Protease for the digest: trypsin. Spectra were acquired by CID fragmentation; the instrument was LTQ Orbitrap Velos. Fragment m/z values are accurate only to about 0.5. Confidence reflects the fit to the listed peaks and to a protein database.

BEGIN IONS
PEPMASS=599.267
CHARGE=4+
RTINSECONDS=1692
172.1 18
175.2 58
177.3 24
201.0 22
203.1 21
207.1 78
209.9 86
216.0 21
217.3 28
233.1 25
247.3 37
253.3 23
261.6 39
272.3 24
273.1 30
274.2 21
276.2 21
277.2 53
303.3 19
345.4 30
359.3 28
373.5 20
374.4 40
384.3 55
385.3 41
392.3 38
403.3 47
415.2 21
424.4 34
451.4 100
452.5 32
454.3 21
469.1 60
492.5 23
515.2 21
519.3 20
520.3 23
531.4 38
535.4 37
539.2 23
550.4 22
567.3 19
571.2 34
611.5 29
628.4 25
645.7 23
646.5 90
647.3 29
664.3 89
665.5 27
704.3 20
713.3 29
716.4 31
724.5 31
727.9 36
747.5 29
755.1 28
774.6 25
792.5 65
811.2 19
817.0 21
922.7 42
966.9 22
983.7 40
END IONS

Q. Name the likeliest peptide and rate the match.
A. (+304.21)-SQGSFEYQDTQDHDYGGR
ID confidence: confident, 99%

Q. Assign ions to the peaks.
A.
175.2,y1
567.3,y5
704.3,y6
646.5,y11 2+
727.9,y12 2+
792.5,y13 2+
392.3,b1
520.3,b2
664.3,b4
724.5,b10 2+
272.3,y3-NH3
665.5,b4 iso1

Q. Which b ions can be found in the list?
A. b1, b2, b4 and b10.

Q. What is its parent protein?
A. RCG25274, isoform CRA_a (Bsn, A6I338, Rattus norvegicus), residues 1217 to 1234.

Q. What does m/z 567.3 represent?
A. The peak at m/z 567.3 is y5: the last 5 residues (DYGGR), charge 1+.

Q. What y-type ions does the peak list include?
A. y1, y5, y6, y11, y12 and y13.